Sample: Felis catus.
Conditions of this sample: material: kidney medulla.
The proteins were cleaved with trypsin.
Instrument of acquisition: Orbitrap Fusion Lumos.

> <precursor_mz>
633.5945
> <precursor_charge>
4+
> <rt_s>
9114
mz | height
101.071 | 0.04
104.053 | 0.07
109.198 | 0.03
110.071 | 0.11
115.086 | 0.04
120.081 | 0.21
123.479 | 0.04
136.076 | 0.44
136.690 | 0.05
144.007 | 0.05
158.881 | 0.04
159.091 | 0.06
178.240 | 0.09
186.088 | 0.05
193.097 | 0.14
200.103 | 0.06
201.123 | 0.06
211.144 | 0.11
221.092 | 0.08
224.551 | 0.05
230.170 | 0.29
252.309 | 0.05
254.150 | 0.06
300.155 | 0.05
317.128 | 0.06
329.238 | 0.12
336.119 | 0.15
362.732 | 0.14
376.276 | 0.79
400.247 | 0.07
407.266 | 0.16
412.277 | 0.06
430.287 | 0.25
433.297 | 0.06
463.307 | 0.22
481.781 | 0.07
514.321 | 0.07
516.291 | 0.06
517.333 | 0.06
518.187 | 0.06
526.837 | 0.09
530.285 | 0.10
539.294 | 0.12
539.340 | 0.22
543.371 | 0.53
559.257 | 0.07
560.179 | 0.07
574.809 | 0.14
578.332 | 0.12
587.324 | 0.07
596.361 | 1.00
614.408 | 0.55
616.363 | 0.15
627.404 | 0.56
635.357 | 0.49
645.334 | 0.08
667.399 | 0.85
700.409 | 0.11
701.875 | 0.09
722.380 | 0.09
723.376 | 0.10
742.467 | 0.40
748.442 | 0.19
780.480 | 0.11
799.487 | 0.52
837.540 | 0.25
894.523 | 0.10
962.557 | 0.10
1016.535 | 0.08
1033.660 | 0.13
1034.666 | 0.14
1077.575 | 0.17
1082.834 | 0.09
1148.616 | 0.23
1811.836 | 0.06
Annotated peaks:
101.071	imm(Q)
104.053	imm(M)
136.076	imm(Y)
186.088	internal-QG
193.097	internal-GY-CO
200.103	internal-AQ
201.123	internal-LS
221.092	internal-GY
230.170	intact tag
300.155	internal-DAL
317.128	internal-MAN
329.238	b1+
336.119	internal-GYD
376.276	y1+
412.277	b2-H2O+
430.287	b2+
539.340	y2+
543.371	b3+
596.361	y3+
614.408	b4+
667.399	y4+
742.467	b5+
780.480	y5+
799.487	b6+
894.523	y6+
962.557	b7+
1077.575	b8+
1148.616	b9+
Proposed peptide: (tmt)-VTIAQGYDALSSMANIAGYK(tmt)
ID confidence: 99%
Modifications: a TMT 6/10/11-plex tag on the N-terminus and a TMT 6/10/11-plex tag on K20 | Calculated mass: 2530.3507 Da | Error: -0.7 ppm | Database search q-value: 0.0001 | Source protein: proton-translocating NAD(P)(+) transhydrogenase (NNT, A0ABI7ZK95) | Organism: Felis catus | Observed mass: 2530.349 Da | Order taken from the database: L10-A14